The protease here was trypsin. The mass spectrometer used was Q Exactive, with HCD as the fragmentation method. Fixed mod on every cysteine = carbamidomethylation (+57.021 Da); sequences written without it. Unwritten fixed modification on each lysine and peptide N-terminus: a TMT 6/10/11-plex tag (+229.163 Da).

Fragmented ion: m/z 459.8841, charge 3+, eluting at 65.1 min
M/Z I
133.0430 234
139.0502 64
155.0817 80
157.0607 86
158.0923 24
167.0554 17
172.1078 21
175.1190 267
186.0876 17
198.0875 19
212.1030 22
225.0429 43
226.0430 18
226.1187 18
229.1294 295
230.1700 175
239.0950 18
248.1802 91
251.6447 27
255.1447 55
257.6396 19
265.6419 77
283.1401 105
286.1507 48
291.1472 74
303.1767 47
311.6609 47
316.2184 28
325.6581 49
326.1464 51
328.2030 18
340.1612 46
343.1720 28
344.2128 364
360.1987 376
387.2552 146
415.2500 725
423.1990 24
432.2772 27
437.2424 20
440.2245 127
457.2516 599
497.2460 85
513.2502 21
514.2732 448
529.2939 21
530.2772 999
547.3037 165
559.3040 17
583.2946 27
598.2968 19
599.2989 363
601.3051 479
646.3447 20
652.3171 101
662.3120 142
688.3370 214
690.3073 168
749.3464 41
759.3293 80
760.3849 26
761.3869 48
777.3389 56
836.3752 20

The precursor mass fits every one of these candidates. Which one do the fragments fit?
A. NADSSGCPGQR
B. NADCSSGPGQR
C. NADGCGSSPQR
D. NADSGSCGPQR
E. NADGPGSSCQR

B, NADCSSGPGQR.

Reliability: 99%
Fragment assignments: y1 175.1190, y2 303.1767, y3 360.1987, y4 457.2516, y4^2+ 229.1294, y5 514.2732, y5^2+ 257.6396, y6 601.3051, y7 688.3370, b1 344.2128, b2 415.2500, b3 530.2772, b4 690.3073, b5 777.3389, y1-NH3 158.0923, y2-NH3 286.1507, y3-NH3 343.1720, y4-NH3 440.2245, y5-NH3 497.2460, y6-H2O 583.2946, b3-NH3 513.2502, b5-H2O 759.3293, a1 316.2184, a2 387.2552, a4 662.3120, a5 749.3464, int GP 155.0817, int GQ 186.0876, int GPG 212.1030, int PGQ 283.1401, int GPGQ 340.1612, immonium C(cam) 133.0430, intact tag 230.1700